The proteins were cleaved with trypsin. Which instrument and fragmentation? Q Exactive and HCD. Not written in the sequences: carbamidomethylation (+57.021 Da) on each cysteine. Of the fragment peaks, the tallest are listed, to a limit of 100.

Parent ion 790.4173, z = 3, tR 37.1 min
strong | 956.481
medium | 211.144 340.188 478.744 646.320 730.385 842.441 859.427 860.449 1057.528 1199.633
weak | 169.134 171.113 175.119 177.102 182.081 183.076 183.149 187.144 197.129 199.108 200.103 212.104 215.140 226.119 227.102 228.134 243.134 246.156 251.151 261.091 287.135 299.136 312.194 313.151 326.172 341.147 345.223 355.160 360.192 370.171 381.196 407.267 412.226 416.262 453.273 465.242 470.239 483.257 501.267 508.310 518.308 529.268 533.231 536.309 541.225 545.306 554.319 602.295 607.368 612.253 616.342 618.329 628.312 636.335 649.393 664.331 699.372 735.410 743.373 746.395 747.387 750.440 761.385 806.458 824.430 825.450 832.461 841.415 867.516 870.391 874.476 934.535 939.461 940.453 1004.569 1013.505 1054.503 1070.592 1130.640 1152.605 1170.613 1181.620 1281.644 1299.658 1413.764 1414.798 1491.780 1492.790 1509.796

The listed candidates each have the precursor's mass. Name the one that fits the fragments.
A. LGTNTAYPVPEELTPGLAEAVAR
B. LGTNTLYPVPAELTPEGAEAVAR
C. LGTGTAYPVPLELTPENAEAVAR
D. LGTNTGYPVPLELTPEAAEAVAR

The answer is C. In terms of matched b and y ions, the counts are 7 for A, 9 for B, 23 for C and 7 for D.

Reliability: 0.99
Fragment annotation: y9 = 956.481; PLE internal = 340.188; y9++ = 478.744; b9 = 860.449; y7 = 730.385; y10 = 1057.528; b7-H2O = 646.320; PL internal = 211.144; y8 = 859.427; b9-H2O = 842.441; b12 = 1199.633; PVPLE internal = 536.309; PL-CO internal = 183.149; y4 = 416.262; y5 = 545.306; PE internal = 227.102; PLEL internal = 453.273; y6 = 616.342; TP internal = 199.108; y14-H2O++ = 746.395; b6-H2O = 483.257; y11 = 1170.613; PLELT internal = 554.319; y1 = 175.119; b7 = 664.331; y2 = 246.156; y9-NH3 = 939.461; LT internal = 215.140; PV internal = 197.129; y10++ = 529.268; PEN internal = 341.147; PVPLEL internal = 649.393; y12 = 1299.658; b12-H2O = 1181.620; b11 = 1070.592; PV-CO internal = 169.134; y14 = 1509.796; a9 = 832.461; LE internal = 243.134; b2 = 171.113; LTP internal = 312.194; a7 = 636.335; PVPL internal = 407.267; LT-CO internal = 187.144; y11-H2O = 1152.605; y3 = 345.223; y14-H2O 13C = 1492.790; b14 = 1413.764; b6 = 501.267; y8-H2O = 841.415; b8 = 761.385; y12-H2O = 1281.644; y14-H2O = 1491.780; PENAE internal = 541.225; b8-H2O = 743.373; YPV internal = 360.192